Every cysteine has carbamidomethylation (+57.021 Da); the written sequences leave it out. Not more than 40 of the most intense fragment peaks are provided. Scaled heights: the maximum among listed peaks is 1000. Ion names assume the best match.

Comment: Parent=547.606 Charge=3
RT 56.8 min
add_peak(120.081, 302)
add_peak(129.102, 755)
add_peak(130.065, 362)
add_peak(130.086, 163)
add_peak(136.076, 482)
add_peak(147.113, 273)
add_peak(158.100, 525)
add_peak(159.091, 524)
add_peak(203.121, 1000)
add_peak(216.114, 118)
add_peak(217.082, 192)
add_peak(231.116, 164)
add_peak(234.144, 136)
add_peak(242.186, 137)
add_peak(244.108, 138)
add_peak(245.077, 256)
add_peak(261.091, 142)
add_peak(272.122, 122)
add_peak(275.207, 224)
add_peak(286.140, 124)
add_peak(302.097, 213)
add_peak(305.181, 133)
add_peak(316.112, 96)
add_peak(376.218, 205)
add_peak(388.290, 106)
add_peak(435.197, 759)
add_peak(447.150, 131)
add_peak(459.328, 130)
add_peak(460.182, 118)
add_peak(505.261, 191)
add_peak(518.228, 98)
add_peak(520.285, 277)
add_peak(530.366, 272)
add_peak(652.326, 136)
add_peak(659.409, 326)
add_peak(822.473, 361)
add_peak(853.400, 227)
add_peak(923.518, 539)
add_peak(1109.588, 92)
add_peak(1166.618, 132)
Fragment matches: a2 = 203.121 | y1-18 = 129.102 | y8 = 923.518 | W immonium = 159.091 | Y immonium = 136.076 | y7 = 822.473 | y6 = 659.409 | y1 = 147.113 | y5 = 530.366 | int DE = 245.077 | y2 = 275.207 | int DEG = 302.097 | int DE-28 = 217.082 | b2 = 231.116 | y1-17 = 130.086 | int GW = 244.108 | int LK = 242.186 | y10 = 1166.618 | y4 = 459.328 | int EAA = 272.122 | int GW-28 = 216.114 | y3 = 388.290 | y9 = 1109.588
Top hit: MVDEGWTYEAALKK
How sure: 99%
Molecular formula: C74H113N17O23S; Monoisotopic mass: 1639.7916 Da; Share of listed intensity explained: 63%; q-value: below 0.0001; Neutral mass: 1639.796 Da
Likely co-fragmented peptide: MEGEVLEGGSFEAASK, 3+, precursor 547.59. Ions: y2 = 234.144 | b2 = 261.091 | y3 = 305.181 | y4 = 376.218 | y5 = 505.261 | y6 = 652.326 | y9 = 853.400

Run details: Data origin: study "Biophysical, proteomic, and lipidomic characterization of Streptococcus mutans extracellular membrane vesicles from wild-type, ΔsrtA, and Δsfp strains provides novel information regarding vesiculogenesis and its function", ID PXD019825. In terms of species, the sample is from Streptococcus mutans serotype C. Bligh and Dyer protein extraction, trypsin/Lys-C digestion, nanoLC on C18 with a 260 min gradient, Q Exactive HF Orbitrap, label-free, data-dependent acquisition. The sample: material: cytoplasmic membrane; medium: Terleckyj defined medium; genotype: srtA deletion. The sample was digested using trypsin. Acquisition was done on Q Exactive HF.